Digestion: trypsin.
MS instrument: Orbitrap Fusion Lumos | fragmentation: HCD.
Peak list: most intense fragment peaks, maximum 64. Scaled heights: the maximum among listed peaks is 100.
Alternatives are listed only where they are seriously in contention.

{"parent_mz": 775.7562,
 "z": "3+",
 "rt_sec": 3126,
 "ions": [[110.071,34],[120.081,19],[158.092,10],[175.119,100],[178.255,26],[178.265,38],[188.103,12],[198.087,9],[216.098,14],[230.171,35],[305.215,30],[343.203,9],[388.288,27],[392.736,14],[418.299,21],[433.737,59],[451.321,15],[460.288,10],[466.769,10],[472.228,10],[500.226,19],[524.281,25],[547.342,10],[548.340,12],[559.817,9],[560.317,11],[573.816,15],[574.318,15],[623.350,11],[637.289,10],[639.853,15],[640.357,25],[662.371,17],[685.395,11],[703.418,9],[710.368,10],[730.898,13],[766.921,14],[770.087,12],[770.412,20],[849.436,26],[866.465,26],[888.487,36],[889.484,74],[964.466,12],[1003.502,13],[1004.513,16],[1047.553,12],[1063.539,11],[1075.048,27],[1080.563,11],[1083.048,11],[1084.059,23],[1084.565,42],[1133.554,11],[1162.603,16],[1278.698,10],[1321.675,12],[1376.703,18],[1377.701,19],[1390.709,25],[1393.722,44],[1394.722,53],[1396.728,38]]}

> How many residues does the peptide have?
Peptide length = 16 residues.

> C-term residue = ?
Arginine [R].

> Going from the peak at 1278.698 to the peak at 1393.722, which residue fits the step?
Here the gap is 115.024, a match for aspartate (D) with its residue mass of 115.027.

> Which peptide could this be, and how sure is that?
NTFHK(+304.21)DVVVDLVC(+57.02)YRR, near certain, 99%

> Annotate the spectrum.
175.119 (y_1); 866.465 (y_6); 433.737 (y_6++); 1080.563 (y_8); 1278.698 (y_10); 639.853 (y_10++); 1393.722 (y_11); 216.098 (b_2); 500.226 (b_4); 466.769 (b_5++); 1047.553 (b_6); 524.281 (b_6++); 573.816 (b_7++); 623.350 (b_8++); 158.092 (y_1-NH3); 637.289 (y_4-NH3); 849.436 (y_6-NH3); 964.466 (y_7-NH3); 1063.539 (y_8-NH3); 1162.603 (y_9-NH3); 1376.703 (y_11-NH3); 198.087 (b_2-H2O); 188.103 (a_2); 472.228 (a_4); 548.340 (int. K(+304.21)D); 685.395 (int. HK(+304.21)D); 110.071 (immonium H); 120.081 (immonium F); 305.215 (tag ion); 574.318 (b_7++ M+1); 1377.701 (y_11-NH3 M+1); 1394.722 (y_11 M+1)

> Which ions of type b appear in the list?
b2, b4, b5, b6, b7 and b8.